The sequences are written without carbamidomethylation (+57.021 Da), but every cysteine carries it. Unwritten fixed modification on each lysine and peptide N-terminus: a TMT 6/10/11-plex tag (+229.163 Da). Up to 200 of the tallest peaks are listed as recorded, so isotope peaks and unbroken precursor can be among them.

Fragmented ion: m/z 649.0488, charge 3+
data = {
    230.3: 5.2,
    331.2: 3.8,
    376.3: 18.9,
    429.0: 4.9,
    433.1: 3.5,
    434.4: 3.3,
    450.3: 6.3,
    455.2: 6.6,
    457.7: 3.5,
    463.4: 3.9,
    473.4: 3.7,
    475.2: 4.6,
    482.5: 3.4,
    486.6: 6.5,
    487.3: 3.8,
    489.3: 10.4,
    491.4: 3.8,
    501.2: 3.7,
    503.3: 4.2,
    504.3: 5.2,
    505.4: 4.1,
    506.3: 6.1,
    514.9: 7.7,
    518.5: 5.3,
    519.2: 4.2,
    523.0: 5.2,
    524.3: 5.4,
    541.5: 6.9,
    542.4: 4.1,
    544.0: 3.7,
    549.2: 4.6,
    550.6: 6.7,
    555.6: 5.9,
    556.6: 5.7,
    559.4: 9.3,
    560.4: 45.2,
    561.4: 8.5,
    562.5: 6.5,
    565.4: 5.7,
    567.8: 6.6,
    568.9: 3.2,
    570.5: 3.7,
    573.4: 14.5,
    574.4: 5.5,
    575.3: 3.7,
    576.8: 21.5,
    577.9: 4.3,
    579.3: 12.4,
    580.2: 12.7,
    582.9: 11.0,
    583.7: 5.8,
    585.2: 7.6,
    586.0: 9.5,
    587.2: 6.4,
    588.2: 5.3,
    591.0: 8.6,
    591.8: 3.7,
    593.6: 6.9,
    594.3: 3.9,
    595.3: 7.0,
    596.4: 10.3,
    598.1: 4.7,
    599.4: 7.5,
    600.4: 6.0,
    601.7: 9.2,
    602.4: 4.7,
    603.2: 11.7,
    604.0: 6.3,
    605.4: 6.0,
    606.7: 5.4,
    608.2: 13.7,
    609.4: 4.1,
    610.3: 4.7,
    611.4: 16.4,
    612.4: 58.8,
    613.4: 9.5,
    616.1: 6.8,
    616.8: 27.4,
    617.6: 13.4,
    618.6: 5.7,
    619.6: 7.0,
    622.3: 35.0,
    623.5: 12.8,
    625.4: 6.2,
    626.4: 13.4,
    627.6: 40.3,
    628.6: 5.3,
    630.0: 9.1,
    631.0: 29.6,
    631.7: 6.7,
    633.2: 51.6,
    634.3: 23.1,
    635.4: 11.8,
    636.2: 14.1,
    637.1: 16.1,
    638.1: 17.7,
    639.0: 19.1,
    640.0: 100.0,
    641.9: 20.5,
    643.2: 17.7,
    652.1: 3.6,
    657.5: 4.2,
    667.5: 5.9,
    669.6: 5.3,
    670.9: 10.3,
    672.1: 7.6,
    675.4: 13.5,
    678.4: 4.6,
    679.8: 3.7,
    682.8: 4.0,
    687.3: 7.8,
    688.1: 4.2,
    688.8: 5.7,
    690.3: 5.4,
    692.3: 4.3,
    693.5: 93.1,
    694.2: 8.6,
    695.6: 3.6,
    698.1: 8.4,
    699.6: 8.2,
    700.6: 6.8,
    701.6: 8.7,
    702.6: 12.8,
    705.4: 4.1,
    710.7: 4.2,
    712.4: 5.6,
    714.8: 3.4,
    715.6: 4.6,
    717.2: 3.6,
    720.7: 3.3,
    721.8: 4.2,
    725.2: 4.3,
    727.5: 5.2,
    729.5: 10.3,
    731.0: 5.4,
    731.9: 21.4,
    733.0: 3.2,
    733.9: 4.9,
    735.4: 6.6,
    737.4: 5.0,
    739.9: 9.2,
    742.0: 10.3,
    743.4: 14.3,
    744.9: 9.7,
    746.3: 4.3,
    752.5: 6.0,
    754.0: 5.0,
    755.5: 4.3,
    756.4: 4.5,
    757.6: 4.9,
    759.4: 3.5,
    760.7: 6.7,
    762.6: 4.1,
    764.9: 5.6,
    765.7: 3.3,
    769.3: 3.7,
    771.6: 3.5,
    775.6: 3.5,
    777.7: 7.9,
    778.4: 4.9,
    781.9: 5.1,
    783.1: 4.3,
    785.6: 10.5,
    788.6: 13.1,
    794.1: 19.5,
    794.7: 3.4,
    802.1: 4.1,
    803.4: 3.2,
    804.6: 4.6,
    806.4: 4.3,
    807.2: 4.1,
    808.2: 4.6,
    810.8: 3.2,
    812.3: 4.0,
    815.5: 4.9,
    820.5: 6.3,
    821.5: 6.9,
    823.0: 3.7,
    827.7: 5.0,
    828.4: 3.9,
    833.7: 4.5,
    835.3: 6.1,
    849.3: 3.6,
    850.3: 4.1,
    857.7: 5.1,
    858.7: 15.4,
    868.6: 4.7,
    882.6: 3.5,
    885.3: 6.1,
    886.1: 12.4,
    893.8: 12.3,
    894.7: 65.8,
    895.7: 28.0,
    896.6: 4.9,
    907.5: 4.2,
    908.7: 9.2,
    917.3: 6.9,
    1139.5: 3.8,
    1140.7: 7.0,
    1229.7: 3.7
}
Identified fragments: y1 +K = 376.3, y2 +L = 489.3, y3 +A = 560.4, y4 +D = 675.4, y5 +L = 788.6, y8++ +REE = 601.7, y12++ = 794.1, b3 +ETL = 573.4, b8++ = 579.3, b9++ +L = 636.2, b10++ +D = 693.5, b4-H2O = 626.4, b5 or y11++ = 743.4, y3 M+1 = 561.4, b3 M+1 = 574.4
Possible peptides:
* ETLAVREELDALK (0.99)
Formula: C80[13C]8H151N19[15N]2O27; Calculated monoisotopic mass: 1944.1297 Da; Precursor error: -2.7 ppm; Precursor neutral mass: 1944.125 Da; Residues the ladder does not order: T2-L3, A4-V5, R6-E8

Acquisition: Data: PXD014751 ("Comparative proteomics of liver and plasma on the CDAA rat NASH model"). The sample analysed here came from Rattus norvegicus. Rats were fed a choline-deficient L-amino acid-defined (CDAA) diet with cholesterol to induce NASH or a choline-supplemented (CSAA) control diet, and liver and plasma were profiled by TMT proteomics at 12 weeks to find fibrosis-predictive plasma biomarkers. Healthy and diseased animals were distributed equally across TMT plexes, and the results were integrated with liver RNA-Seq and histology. The sample: strain: Han Wistar (RjHan:WI); time: 12 weeks on diet; diet: CDAA and CSAA animals mixed in one TMT plex. The protein sample was treated with trypsin for digestion. The mass spectrometer used was Orbitrap Fusion Lumos, with CID as the fragmentation method. Fragments were measured at unit resolution, so match them within 0.5 m/z.